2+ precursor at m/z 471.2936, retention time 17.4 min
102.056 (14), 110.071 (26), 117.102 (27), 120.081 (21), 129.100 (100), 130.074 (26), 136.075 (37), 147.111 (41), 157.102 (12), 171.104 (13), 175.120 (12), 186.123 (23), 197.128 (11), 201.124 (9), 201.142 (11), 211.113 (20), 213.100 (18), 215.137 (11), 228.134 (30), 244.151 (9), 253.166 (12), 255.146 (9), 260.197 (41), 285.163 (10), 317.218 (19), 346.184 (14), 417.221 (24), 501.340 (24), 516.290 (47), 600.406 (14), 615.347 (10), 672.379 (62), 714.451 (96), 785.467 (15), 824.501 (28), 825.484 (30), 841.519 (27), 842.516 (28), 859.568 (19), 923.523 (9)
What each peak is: 714.451 (y7), 147.111 (y1), 260.197 (y2), 825.484 (y8-NH3), 228.134 (b2), 842.516 (y8), 501.340 (y5), 317.218 (y3), 600.406 (y6)
Match: VQNVALGIK
Certainty: 99%
Calculated mass: 940.5706 Da
Share of listed intensity explained: 32%
Another precursor seems to contribute: GVIGVVAGGGR, 2+, precursor 471.28. Ions: 175.120 (y1), 346.184 (y4), 417.221 (y5), 516.290 (y6), 672.379 (y8), 785.467 (y9)

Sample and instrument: Enzyme used for proteolysis: trypsin.